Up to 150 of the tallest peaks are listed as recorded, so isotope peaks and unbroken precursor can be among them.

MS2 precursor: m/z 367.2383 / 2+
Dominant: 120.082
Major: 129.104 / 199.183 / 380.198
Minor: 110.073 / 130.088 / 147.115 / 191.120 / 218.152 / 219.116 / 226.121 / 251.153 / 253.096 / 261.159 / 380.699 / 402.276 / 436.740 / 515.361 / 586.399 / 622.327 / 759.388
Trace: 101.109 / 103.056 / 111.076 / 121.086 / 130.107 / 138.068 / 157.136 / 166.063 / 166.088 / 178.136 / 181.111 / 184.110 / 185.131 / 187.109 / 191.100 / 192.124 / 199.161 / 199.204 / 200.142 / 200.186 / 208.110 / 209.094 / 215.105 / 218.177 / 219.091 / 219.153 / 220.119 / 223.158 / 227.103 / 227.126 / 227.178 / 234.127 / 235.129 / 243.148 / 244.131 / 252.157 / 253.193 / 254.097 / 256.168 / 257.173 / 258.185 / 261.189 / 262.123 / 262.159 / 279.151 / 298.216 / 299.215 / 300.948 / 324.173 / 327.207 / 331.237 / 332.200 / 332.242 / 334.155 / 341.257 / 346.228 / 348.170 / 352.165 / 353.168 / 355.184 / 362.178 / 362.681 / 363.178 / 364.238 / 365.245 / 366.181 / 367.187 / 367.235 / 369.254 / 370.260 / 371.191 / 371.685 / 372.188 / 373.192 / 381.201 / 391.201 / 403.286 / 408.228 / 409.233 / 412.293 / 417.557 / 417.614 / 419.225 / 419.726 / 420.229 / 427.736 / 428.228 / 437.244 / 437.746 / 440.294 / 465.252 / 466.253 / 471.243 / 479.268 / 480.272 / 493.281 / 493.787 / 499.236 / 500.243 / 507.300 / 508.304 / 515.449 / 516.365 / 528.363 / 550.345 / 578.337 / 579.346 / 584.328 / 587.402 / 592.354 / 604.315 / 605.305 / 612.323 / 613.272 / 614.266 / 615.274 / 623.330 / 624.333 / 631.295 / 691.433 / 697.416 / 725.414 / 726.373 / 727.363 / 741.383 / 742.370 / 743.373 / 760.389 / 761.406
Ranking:
- FAIALAK, probability 0.99
Mods: none | Share of listed intensity explained: 42% | Cleavages seen: 6 of 6 | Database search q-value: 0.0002
Peak labels:
immonium F: 120.08
y1-H2O: 129.10
a2: 191.12
y5: 515.36
y6: 586.40
y1: 147.12
b2: 219.12
y4: 402.28
y2: 218.15
y1-NH3: 130.09
y3: 331.24
internal AIA: 256.17
immonium F+i: 121.09
y5+i: 516.37
internal IAL: 298.22
y6+i: 587.40
internal AIAL: 369.25
a2+i: 192.12
y2-H2O: 200.14
y1-H2O+i: 130.11
b2+i: 220.12
y5²⁺: 258.19
b3: 332.20
immonium K: 101.11
y3+i: 332.24
internal AIA+i: 257.17
internal AIAL+i: 370.26

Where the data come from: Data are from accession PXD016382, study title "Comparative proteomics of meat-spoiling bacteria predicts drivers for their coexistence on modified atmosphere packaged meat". Experimental condition: material: bacterial cells; medium: meat simulation medium; time: exponential growth phase. The protease used was trypsin. Note that the data were acquired on Q Exactive HF-X with HCD fragmentation.